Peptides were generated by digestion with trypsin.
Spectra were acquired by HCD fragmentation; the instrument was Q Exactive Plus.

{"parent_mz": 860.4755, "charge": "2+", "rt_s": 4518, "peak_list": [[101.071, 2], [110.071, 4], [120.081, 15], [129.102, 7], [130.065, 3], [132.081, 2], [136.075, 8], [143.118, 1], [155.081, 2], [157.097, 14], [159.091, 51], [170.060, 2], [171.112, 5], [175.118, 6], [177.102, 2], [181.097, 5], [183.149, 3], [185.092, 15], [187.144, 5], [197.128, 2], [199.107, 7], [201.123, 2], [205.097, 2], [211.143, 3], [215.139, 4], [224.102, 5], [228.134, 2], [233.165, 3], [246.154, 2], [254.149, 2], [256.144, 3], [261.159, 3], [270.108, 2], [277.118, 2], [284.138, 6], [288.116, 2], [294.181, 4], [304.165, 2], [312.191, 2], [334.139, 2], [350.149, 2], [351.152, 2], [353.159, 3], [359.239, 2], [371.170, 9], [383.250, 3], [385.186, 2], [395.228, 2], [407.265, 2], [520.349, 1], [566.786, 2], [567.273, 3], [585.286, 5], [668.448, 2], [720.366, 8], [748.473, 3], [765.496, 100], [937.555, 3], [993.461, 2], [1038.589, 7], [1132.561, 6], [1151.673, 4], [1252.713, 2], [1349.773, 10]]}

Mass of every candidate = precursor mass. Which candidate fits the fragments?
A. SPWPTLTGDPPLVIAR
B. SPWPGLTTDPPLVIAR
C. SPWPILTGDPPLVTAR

Answer: A (SPWPTLTGDPPLVIAR). The b and y ion matches total 11 for A, 9 for B and 6 for C.

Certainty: 0.99
Explained peaks: 175.118 y1; 246.154 y2; 359.239 y3; 668.448 y6; 765.496 y7; 1038.589 y10; 1151.673 y11; 1252.713 y12; 1349.773 y13; 185.092 b2; 371.170 b3; 748.473 y7-17; 353.159 b3-18; 157.097 a2; 171.112 internal PT-28; 181.097 internal PT-18; 183.149 internal PL-28; 187.144 internal TL-28; 197.128 internal TL-18; 199.107 internal PT; 211.143 internal PL; 215.139 internal TL; 256.144 internal PW-28; 270.108 internal GDP; 284.138 internal PW; 294.181 internal PTL-18; 312.191 internal PTL; 385.186 internal WPT; 407.265 internal PPLV; 520.349 internal PPLVI; 585.286 internal PTLTGD; 159.091 imm. W